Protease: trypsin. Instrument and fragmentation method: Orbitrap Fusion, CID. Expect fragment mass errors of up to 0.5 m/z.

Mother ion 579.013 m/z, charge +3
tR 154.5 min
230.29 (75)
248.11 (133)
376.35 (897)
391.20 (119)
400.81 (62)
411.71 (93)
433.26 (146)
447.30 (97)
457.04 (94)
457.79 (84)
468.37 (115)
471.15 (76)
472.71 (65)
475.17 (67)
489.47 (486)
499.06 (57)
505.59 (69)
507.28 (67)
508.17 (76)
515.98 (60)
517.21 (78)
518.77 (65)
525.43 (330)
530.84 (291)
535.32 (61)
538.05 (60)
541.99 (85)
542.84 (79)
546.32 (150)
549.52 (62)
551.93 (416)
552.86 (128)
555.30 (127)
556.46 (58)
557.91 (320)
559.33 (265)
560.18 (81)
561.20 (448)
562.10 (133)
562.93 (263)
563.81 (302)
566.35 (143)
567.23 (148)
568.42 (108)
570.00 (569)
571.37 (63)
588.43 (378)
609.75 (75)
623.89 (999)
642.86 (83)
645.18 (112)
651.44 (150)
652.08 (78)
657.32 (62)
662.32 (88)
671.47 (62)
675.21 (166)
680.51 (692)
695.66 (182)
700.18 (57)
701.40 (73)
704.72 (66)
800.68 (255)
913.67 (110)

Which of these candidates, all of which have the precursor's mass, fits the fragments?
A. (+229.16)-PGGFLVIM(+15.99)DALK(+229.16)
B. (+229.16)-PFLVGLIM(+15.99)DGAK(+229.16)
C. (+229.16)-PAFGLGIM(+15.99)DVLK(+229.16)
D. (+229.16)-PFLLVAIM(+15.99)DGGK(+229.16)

Best fit: A

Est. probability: 99%
Marked peaks: 376.35 y_1 | 489.47 y_2 | 468.37 y_6++ | 701.40 b_5 | 800.68 b_6 | 400.81 b_6++ | 913.67 b_7 | 530.84 b_8++ | 623.89 b_10++ | 680.51 b_11++ | 671.47 b_11-H2O++ | 588.43 b_4 or b_9++